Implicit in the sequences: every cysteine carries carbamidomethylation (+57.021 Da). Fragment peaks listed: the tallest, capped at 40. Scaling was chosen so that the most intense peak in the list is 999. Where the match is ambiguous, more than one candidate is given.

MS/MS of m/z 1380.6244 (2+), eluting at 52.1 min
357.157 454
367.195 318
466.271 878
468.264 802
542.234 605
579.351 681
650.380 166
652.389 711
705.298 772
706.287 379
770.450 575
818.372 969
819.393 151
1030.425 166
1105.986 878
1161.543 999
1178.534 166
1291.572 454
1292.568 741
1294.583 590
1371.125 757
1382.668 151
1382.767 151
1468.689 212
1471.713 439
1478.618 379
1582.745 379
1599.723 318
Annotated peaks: no ion series assigned
Assignment: no peptide assigned

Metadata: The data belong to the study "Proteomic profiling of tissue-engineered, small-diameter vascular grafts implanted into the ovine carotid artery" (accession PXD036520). Taxonomy: Ovis aries. Peptides were produced with trypsin as the protease. The instrument was timsTOF Pro.